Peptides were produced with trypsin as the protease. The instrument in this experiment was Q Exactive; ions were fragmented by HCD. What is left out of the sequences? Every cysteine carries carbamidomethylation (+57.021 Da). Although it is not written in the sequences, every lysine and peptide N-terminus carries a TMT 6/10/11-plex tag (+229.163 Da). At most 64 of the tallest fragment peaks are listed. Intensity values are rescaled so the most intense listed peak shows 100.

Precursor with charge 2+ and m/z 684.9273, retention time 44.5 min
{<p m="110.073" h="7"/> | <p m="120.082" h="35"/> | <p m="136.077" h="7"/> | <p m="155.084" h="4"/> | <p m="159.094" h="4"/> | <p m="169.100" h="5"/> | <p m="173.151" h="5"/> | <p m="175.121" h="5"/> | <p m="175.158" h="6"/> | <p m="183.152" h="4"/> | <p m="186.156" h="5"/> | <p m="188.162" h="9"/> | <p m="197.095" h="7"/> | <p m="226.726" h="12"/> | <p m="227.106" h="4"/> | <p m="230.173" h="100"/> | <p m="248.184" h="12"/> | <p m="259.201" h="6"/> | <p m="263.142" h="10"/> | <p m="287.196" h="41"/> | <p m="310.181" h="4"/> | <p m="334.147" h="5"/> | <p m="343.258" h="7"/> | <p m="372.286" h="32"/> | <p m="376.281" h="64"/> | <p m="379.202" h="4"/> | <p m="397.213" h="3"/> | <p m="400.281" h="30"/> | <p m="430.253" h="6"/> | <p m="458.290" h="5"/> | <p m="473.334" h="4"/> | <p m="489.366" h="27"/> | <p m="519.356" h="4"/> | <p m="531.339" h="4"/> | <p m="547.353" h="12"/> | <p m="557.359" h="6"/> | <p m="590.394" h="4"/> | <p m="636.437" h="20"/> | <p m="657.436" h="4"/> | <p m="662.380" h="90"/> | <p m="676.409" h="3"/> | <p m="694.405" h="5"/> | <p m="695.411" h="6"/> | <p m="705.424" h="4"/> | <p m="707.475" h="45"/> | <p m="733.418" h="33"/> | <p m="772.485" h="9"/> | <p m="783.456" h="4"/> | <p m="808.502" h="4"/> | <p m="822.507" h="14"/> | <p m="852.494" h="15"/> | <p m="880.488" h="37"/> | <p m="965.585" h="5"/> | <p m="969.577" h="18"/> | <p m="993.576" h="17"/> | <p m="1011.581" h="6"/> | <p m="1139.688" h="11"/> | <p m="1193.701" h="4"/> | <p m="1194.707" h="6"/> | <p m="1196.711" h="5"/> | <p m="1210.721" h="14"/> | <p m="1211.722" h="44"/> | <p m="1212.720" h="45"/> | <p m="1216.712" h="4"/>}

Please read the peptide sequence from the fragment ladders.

The uncharged mass of the precursor at m/z 684.9273 (2+) is 1367.840 Da.

We read the y series from the C-terminus, starting from water plus a proton (19.018):
y1 376.281: +357.263 = K(+229.16)
y2 489.366: +113.085 = L/I
y3 636.437: +147.071 = F
y4 707.475: +71.038 = A
y5 822.507: +115.032 = D
y6 969.577: +147.070 = F
Taking the last y ion from MH+ leaves 399.27 = a mass that would fit A + V, or G + L/I, after taking off the terminal +229.16

The b-ion series, read from the N-terminus, with a start of 1.007 (one proton):
b1 287.196: +286.189 = G with the terminal +229.16
b2 400.281: +113.085 = L/I
b3 547.353: +147.072 = F
b4 662.380: +115.027 = D
b5 733.418: +71.038 = A
b6 880.488: +147.070 = F
b7 993.576: +113.088 = L/I
From the final b ion to the whole peptide (MH+ minus water): 357.26 = K(+229.16)

Record: peptide GIFDAFLK, matched; mass 1367.822 Da, calculated. The steps do not tell L from I, so the letters chosen there are not shown by the ladders.

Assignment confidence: confident, 99%
Fragment annotation:
  230.173 tag ion
  662.380 b4
  376.281 y1
  707.475 y4
  287.196 b1
  880.488 b6
  120.082 imm F
  733.418 b5
  372.286 a2
  400.281 b2
  489.366 y2
  636.437 y3
  969.577 y6
  993.576 b7
  852.494 a6
  822.507 y5
  547.353 b3
  259.201 a1
  965.585 a7
  334.147 FDA internal
  705.424 a5
  519.356 a3
  676.409 precursor-NH3++